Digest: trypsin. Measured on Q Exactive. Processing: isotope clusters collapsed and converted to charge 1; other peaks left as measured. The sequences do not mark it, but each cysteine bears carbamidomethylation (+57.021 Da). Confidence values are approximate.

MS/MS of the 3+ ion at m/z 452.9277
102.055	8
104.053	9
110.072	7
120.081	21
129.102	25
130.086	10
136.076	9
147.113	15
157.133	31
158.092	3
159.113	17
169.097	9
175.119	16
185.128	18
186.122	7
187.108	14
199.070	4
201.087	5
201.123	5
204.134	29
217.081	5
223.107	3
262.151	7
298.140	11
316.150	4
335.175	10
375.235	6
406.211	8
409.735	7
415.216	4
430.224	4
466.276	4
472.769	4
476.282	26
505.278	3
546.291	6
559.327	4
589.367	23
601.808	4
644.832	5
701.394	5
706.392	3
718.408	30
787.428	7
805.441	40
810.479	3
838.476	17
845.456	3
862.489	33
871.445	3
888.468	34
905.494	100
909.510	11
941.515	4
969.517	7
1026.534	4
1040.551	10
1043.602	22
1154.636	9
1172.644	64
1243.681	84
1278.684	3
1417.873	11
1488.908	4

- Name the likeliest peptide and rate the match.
  1. IAEVSRPVVAMGK - 0.99

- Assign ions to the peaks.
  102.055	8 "E immonium"
104.053	9 "M immonium"
110.072	7 "none"
120.081	21 "none"
129.102	25 "y(1)-H2O"
130.086	10 "y(1)-NH3"
136.076	9 "none"
147.113	15 "y(1)"
157.133	31 "a(2)"
158.092	3 "none"
159.113	17 "none"
169.097	9 "none"
175.119	16 "none"
185.128	18 "b(2)"
186.122	7 "y(2)-H2O"
187.108	14 "y(2)-NH3"
199.070	4 "none"
201.087	5 "none"
201.123	5 "none"
204.134	29 "y(2)"
217.081	5 "none"
223.107	3 "none"
262.151	7 "none"
298.140	11 "int. EVS-H2O"
316.150	4 "int. EVS"
335.175	10 "y(3)"
375.235	6 "none"
406.211	8 "y(4)"
409.735	7 "none"
415.216	4 "none"
430.224	4 "none"
466.276	4 "none"
472.769	4 "y(9)++"
476.282	26 "b(9)++"
505.278	3 "y(5)"
546.291	6 "none"
559.327	4 "none"
589.367	23 "none"
601.808	4 "none"
644.832	5 "none"
701.394	5 "y(7)"
706.392	3 "none"
718.408	30 "none"
787.428	7 "none"
805.441	40 "none"
810.479	3 "none"
838.476	17 "none"
845.456	3 "none"
862.489	33 "none"
871.445	3 "none"
888.468	34 "none"
905.494	100 "none"
909.510	11 "none"
941.515	4 "none"
969.517	7 "none"
1026.534	4 "none"
1040.551	10 "none"
1043.602	22 "y(10)"
1154.636	9 "y(11)-H2O"
1172.644	64 "y(11)"
1243.681	84 "y(12)"
1278.684	3 "none"
1417.873	11 "none"
1488.908	4 "none"

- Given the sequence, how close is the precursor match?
  The m/z should be 452.9271 in theory, so the error is +1.3 ppm.

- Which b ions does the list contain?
  b2 and b9.

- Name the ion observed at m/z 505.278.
  Assignment for m/z 505.278: y(5), i.e. the last 5 residues (VAMGK), charge 1+.

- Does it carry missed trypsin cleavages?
  No missed sites.